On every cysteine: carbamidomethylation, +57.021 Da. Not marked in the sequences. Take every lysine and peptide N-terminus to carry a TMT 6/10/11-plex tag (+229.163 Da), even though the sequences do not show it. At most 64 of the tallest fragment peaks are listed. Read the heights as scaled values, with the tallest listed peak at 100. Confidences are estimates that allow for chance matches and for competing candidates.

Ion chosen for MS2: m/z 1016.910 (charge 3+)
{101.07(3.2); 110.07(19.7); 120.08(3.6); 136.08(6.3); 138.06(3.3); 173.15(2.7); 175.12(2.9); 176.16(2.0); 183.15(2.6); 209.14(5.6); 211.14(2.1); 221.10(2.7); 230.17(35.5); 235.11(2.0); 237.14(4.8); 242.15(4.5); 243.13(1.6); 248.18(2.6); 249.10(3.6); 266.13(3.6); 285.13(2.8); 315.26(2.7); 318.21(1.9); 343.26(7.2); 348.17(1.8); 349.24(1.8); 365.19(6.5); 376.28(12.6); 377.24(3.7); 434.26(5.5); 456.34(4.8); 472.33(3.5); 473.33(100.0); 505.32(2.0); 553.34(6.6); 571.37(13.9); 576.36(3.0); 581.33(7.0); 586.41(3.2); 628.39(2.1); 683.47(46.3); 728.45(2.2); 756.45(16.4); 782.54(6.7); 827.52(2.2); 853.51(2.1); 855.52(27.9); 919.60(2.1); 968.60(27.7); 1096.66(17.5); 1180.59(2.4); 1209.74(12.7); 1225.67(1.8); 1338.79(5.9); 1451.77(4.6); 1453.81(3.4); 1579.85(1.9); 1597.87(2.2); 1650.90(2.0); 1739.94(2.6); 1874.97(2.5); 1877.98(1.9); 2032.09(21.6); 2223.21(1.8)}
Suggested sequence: LIDGQVIQLEDGSAAYVQHVPIPK
Conf.: very high
Formula: C133[13C]8H228N32[15N]2O40
Calculated mass: 3047.7061 Da
Bonds covered: 19 of 23
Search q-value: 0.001
From protein: Zinc finger protein 143 (ZNF143, P52747)
Species: Homo sapiens
Neutral mass: 3047.708 Da
Fragment assignments:
ion	m/z
y2	473.33
y4	683.47
tag ion	230.17
b6	855.52
b7	968.60
imm H	110.07
b8	1096.66
b5	756.45
b3	571.37
b9	1209.74
y1	376.28
b1	343.26
y5	782.54
internal VQH	365.19
imm Y	136.08
b10	1338.79
internal HV-CO	209.14
b2	456.34
internal HV	237.14
internal IQ	242.15
internal QH	266.13
b11	1453.81
y3	586.41
imm Q	101.07
a1	315.26
b15	1739.94
internal PI-CO	183.15
a5	728.45
b13	1597.87
a6	827.52
y6	919.60
internal PI	211.14
b4	628.39
internal AY	235.11
b14-H2O	1650.90
b13-H2O	1579.85
internal LE	243.13

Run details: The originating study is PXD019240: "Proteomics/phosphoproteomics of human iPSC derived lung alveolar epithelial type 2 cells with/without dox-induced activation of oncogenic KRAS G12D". The sample derives from Homo sapiens. Sample details: strain: iPSC line with NKX2-1 GFP and SFTPC tdTomato reporters; material: iPSC-derived alveolar epithelial type 2 cells; genotype: doxycycline-inducible KRAS G12D in AAVS1; extract: whole proteome; tmt mix: doxycycline vs vehicle. Protein digestion was performed with trypsin. Instrument: Q Exactive HF-X. These are deconvoluted peaks, so an ion of higher charge, the precursor included, can appear at its 1+ m/z.